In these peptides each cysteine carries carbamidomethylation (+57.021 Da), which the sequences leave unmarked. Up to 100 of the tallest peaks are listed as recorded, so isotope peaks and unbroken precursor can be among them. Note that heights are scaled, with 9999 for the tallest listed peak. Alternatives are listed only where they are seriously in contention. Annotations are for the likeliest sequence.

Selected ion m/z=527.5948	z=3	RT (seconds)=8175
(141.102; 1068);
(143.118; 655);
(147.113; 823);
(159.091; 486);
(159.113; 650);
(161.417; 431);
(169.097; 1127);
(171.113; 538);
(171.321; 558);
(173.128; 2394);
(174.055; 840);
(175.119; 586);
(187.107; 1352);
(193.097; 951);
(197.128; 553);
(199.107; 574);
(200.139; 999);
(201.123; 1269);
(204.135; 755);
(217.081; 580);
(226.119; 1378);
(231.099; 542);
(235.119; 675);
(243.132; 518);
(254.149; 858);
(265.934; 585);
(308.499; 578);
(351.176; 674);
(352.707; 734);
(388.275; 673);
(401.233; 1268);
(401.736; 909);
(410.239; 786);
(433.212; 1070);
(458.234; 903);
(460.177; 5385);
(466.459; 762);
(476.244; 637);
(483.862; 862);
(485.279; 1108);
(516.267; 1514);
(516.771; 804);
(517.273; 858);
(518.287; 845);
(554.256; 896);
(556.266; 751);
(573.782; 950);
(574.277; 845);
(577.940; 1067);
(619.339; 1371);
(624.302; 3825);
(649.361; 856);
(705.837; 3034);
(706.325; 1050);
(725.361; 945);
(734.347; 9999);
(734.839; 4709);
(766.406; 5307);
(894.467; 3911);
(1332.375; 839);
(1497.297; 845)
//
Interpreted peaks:
- 175.12: y1
- 518.29: y4
- 619.34: y5
- 766.41: y6
- 894.47: y7
- 516.27: y8++
- 573.78: y9++
- 624.30: y10++
- 705.84: y11++
- 734.35: y12++
- 171.11: b2
- 143.12: a2
- 217.08: TD internal
- 231.10: TE internal
- 243.13: EL internal
- 516.77: y8++ isotope
- 517.27: y8++ 2nd isotope
Peptide call: LGYTDHQFTELTR 0.99
Mods: none; Formula: C70H105N19O23; Calculated monoisotopic mass: 1579.7631 Da; Precursor error: -0.3 ppm; Matched intensity: 43%; Bonds covered: 10 of 12; Protein match: Citrate synthase, mitochondrial (CS, O75390); Order not shown by the fragments: E10-T12

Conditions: The material is from Homo sapiens. The method of fragmentation was HCD.